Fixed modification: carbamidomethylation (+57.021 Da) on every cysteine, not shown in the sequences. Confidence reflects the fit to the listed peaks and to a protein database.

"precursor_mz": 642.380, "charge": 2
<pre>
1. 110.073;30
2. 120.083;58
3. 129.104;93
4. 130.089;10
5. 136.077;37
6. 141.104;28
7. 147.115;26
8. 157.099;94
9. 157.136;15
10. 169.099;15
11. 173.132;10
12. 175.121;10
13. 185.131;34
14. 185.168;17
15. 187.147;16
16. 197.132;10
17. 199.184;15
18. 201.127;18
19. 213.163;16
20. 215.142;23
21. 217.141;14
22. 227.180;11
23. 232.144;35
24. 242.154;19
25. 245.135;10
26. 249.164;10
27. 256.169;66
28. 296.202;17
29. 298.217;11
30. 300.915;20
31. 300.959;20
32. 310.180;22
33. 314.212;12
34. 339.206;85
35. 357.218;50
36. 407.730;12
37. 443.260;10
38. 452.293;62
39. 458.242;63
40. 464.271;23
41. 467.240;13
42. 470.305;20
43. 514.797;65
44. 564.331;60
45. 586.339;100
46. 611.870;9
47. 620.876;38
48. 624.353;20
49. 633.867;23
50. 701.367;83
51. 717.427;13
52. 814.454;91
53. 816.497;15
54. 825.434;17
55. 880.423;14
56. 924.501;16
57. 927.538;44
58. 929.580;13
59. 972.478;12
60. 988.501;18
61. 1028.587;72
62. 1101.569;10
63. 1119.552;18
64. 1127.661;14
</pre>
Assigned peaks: 175.121 -> y1 +R; 232.144 -> y2 +G; 458.242 -> y4 +PE; 586.339 -> y5 +K; 701.367 -> y6 +D; 814.454 -> y7 +L; 407.730 -> y7^2+; 927.538 -> y8 +L; 464.271 -> y8^2+; 1028.587 -> y9 +T; 514.797 -> y9^2+; 1127.661 -> y10 +V; 564.331 -> y10^2+; 157.099 -> b1 +[+43.0058]-I; 256.169 -> b2 +V; 357.218 -> b3 +T; 470.305 -> b4 +L; 339.206 -> b3-H2O; 452.293 -> b4-H2O; 129.104 -> a1; 633.867 -> parent-NH3^2+; 173.132 -> internal-VT-CO; 187.147 -> internal-TL-CO; 197.132 -> internal-TL-H2O; 199.184 -> internal-LL-CO; 201.127 -> internal-VT; 215.142 -> internal-TL; 227.180 -> internal-LL; 296.202 -> internal-VTL-H2O; 314.212 -> internal-VTL
Candidate sequences:
#1 [+43.0058]-IVTLLDKPEGR (0.45)
#2 [+43.0058]-LVTLLDKPEGR (0.45)
The I/L forms fit the peaks equally well.

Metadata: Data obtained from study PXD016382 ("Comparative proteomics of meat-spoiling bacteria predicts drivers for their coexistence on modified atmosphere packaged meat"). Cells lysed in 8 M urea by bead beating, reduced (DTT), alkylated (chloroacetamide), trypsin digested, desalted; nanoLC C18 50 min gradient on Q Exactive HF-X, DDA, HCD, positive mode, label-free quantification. The digestion used trypsin. MS/MS on Q Exactive HF-X, fragmentation by HCD.